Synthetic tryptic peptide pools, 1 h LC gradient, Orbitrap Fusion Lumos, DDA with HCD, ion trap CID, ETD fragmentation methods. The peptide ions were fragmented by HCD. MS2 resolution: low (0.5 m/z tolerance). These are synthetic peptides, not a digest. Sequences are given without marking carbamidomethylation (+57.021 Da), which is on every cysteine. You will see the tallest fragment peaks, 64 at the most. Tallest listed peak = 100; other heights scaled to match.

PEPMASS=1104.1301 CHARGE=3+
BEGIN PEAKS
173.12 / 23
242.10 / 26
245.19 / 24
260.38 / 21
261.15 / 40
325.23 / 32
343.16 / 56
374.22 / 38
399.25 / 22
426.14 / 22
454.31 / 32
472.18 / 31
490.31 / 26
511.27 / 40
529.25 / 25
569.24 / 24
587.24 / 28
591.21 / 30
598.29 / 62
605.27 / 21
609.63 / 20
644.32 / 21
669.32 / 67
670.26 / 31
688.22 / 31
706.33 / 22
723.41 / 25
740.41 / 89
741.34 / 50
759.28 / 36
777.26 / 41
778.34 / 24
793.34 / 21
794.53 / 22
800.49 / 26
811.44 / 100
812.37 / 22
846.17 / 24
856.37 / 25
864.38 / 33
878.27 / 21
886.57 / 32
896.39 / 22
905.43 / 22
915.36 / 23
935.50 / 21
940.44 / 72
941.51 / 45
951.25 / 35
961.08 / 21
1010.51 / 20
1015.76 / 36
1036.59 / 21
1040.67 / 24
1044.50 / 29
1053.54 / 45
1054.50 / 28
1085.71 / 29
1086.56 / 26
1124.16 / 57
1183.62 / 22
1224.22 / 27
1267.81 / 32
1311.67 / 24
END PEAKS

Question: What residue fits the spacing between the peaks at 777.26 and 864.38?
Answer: A residue mass of 87.03, that of serine (S), matches the observed gap of 87.12.

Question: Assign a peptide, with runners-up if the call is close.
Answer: DGSTEDTASSLCGEEDTEDEELEAAASHLNK
Reliability: near certain

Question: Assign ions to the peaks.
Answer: b2 at 173.12, b3-H2O at 242.10, y2 at 261.15, y3 at 374.22, b5-H2O at 472.18, y4 at 511.27, b6-H2O at 587.24, y16(3+) at 591.21, y5 at 598.29, b6 at 605.27, y6 at 669.32, y6 M+1 at 670.26, b7-H2O at 688.22, b7 at 706.33, y7-NH3 at 723.41, y7 at 740.41, y7 M+1 at 741.34, b8-H2O at 759.28, b8 at 777.26, b8 M+1 at 778.34, y8-H2O at 793.34, y8 at 811.44, y8 M+1 at 812.37, b9 at 864.38, b17(2+) at 878.27, y16(2+) at 886.57, y9 at 940.44, y9 M+1 at 941.51, b10 or y17(2+) at 951.25, y18(2+) at 1015.76, y10 at 1053.54, y10 M+1 at 1054.50, y20(2+) at 1124.16, y22(2+) at 1224.22, y23(2+) at 1267.81, y12 at 1311.67

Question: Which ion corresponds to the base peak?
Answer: The ion observed at m/z 811.44 is y8. It represents the last 8 residues (AAASHLNK), charge 1+.

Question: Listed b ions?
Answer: b2, b6, b7, b8, b9 and b17.